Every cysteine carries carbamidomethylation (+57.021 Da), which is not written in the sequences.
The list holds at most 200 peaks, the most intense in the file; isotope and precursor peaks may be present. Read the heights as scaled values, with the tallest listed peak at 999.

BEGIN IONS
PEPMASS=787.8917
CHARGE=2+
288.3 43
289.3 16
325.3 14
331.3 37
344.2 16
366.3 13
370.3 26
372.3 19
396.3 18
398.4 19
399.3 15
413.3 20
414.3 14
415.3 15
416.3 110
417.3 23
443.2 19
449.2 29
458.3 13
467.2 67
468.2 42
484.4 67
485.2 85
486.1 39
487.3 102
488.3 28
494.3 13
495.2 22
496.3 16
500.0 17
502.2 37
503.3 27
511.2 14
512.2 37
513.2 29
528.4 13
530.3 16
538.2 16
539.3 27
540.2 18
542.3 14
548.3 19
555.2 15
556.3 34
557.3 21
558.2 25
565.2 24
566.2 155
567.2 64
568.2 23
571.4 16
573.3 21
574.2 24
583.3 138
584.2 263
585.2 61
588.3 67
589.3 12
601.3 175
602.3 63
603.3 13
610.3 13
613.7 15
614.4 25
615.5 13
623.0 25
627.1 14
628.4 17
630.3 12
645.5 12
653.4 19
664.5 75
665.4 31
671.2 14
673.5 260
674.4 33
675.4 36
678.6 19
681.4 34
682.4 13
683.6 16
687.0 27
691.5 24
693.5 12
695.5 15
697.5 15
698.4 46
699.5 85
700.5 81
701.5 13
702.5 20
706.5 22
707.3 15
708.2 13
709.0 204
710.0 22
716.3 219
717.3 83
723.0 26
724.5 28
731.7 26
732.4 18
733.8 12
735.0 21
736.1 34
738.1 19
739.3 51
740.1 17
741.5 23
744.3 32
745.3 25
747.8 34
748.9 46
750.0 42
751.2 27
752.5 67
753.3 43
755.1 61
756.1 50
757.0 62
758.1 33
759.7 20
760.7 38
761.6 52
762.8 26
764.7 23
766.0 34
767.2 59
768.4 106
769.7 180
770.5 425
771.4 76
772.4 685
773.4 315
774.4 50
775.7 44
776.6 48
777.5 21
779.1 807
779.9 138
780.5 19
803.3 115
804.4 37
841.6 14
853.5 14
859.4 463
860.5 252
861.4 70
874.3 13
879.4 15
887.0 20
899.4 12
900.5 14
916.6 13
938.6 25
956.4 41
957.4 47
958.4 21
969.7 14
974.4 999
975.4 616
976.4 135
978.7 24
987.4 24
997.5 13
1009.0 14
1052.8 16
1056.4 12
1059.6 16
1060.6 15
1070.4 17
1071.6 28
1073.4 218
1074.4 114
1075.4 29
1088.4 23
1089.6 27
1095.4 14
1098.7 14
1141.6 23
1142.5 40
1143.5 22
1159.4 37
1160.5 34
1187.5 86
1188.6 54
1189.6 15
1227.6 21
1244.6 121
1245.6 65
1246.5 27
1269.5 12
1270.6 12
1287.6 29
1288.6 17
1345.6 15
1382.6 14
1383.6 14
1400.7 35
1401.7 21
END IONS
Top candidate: ASATGNVDSPSTAQLR [secure, 99%]
Formula: C63H107N21O26
Precursor mass error: -0.5 ppm
Intensity explained: 59%
Backbone bonds with an ion: 14 of 15
Measured neutral mass: 1573.769 Da
Annotation:
- y_2 +LR, 288.3
- y_3 +Q, 416.3
- y_4 +A, 487.3
- y_5 +T, 588.3
- y_6 +S, 675.4
- y_7 +P, 772.4
- y_8 +S, 859.4
- y_9 +D, 974.4
- y_10 +V, 1073.4
- y_11 +N, 1187.5
- y_12 +G, 1244.6
- y_13++ +T, 673.5
- y_14++ +A, 709.0
- b_6, 502.2
- b_7 +V, 601.3
- b_8 +D, 716.3
- b_9 +S, 803.3
- b_11 +PS, 987.4
- b_12 +T, 1088.4
- b_14 +AQ, 1287.6
- b_15 +L, 1400.7
- y_9-NH3, 957.4
- y_12-NH3, 1227.6
- b_6-NH3, 485.2
- b_7-H2O, 583.3
- b_7-NH3, 584.2
- b_13-H2O, 1141.6
- b_13-NH3, 1142.5
- a_7, 573.3
- precursor-H2O++, 779.1
- y_3 isotope, 417.3
- y_4 isotope, 488.3
- b_7-NH3 isotope, 585.2
- y_5 isotope, 589.3
- b_7 isotope, 602.3
- b_8 isotope, 717.3
- y_7 isotope, 773.4
- b_9 isotope, 804.4
- y_8 isotope, 860.5
- y_9-NH3 isotope, 958.4
- y_9 isotope, 975.4
- y_10 isotope, 1074.4
- b_13-NH3 isotope, 1143.5
- y_11 isotope, 1188.6
- y_12 isotope, 1245.6
- b_14 isotope, 1288.6
- b_15 isotope, 1401.7

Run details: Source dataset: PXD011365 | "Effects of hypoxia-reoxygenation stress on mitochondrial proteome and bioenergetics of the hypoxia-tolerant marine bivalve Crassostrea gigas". Source species: Magallana gigas. Proteins were proteolysed with trypsin. Fragments were measured at unit resolution, so match them within 0.5 m/z.